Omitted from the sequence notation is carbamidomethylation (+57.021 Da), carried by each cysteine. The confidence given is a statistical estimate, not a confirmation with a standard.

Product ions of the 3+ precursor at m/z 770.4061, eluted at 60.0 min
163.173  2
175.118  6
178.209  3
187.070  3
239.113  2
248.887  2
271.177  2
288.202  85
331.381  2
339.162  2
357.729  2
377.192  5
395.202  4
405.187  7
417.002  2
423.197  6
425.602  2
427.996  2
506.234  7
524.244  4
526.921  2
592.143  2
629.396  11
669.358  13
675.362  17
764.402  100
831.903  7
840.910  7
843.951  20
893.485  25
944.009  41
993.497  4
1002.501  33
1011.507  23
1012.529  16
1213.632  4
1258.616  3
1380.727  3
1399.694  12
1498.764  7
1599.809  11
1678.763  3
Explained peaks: 175.118 -> y1 | 288.202 -> y2 | 629.396 -> y5 | 843.951 -> y15^2 | 893.485 -> y16^2 | 944.009 -> y17^2 | 1012.529 -> y18^2 | 187.070 -> b2 | 423.197 -> b4 | 524.244 -> b5 | 405.187 -> b8^2 | 675.362 -> b13^2 | 840.910 -> b16^2 | 1011.507 -> b19^2 | 271.177 -> y2-NH3 | 506.234 -> b5-H2O | 831.903 -> b16-H2O^2 | 1002.501 -> b19-H2O^2 | 395.202 -> a4 | 764.402 -> parent-H2O^3 | 239.113 -> internal HT
Possible sequences:
1. EGVHTVGELVARTESDLLDIR	0.99
Modified residues: none | Calculated monoisotopic mass: 2308.2023 Da | Share of listed intensity explained: 83% | Backbone bonds with an ion: 10 of 20 | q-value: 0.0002 | Taxon: Mycolicibacterium smegmatis | Order not fixed by the main ion series: E1-G2, G7-E8, L9-T13, E14-D16, L17-D19

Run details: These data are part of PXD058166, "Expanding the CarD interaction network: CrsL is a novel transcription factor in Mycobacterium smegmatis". Organism of origin: Mycolicibacterium smegmatis. Sample conditions: material: cells; genotype: CarD-FLAG; treatment: anhydrotetracycline induction; dose: 1 ng/mL anhydrotetracycline; time: exponential phase (6 h); medium: Middlebrook 7H9 with 0.2% glycerol and 0.05% Tween 80; extract: anti-FLAG immunoprecipitation eluate. Protease used: trypsin. Instrument: Orbitrap Fusion Lumos; fragmentation: HCD.